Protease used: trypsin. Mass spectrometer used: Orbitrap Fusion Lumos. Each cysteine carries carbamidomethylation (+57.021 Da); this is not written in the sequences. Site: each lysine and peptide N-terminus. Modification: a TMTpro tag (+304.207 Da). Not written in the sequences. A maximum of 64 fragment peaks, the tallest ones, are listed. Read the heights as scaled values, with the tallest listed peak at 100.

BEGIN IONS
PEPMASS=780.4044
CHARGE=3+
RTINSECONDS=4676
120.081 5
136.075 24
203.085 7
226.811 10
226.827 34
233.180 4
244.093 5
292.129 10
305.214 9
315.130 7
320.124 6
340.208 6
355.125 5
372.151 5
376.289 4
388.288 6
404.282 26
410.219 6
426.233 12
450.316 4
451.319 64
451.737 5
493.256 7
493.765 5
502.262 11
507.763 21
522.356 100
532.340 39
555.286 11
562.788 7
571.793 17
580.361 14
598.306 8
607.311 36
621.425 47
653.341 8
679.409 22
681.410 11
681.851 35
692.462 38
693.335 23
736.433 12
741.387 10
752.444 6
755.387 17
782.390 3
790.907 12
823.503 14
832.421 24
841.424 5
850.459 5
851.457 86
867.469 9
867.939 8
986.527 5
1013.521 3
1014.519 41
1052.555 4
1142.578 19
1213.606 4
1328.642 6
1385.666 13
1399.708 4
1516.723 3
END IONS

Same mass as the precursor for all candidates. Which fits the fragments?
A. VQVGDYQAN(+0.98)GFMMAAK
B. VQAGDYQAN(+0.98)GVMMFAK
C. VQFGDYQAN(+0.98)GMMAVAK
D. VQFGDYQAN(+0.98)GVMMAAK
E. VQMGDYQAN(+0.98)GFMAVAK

C

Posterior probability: 0.99
Labelled peaks:
* 451.319 = y1+
* 522.356 = y2+
* 621.425 = y3+
* 692.462 = y4+
* 823.503 = y5+
* 404.282 = b1+
* 532.340 = b2+
* 679.409 = b3+
* 736.433 = b4+
* 851.457 = b5+
* 1014.519 = b6+
* 1142.578 = b7+
* 1213.606 = b8+
* 1328.642 = b9+
* 1385.666 = b10+
* 555.286 = y8-NH3++
* 376.289 = a1+
* 986.527 = a6+
* 203.085 = int(MA)
* 244.093 = int(AN(+0.98)G)
* 292.129 = int(YQ)
* 315.130 = int(QAN(+0.98))
* 320.124 = int(FGD)
* 372.151 = int(QAN(+0.98)G)
* 120.081 = imm. F
* 136.075 = imm. Y
* 305.214 = tag ion